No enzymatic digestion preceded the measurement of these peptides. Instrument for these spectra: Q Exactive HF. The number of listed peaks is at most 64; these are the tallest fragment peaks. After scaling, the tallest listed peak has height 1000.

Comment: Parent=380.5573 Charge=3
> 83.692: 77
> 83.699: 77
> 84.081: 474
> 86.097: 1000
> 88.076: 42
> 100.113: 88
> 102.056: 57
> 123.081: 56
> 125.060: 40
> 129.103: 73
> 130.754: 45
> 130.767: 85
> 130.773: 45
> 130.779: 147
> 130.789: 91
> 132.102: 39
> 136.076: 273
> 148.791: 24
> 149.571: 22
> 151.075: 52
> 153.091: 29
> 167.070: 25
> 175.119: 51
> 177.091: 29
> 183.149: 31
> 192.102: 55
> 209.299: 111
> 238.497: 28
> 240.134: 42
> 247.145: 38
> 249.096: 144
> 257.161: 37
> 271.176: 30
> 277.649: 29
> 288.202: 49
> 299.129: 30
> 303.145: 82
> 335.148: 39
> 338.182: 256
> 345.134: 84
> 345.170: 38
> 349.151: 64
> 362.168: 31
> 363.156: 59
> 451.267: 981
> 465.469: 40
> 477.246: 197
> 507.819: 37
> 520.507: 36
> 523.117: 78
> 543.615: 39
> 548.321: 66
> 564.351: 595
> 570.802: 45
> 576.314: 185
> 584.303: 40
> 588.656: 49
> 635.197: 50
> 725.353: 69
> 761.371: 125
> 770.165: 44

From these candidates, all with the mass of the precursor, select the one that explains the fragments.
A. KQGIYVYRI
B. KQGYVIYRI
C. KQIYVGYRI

Choose B, KQGYVIYRI. In terms of matched b and y ions, the counts are 4 for A, 7 for B and 4 for C.

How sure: near certain
Labelled peaks:
m/z 132.102: y(1)
m/z 288.202: y(2)
m/z 451.267: y(3)
m/z 564.351: y(4)
m/z 257.161: b(2)
m/z 477.246: b(4)
m/z 576.314: b(5)
m/z 271.176: y(2)-NH3
m/z 240.134: b(2)-NH3
m/z 548.321: a(5)
m/z 349.151: QGY internal
m/z 84.081: Imm-K-NH3
m/z 86.097: Imm-L/I
m/z 136.076: Imm-Y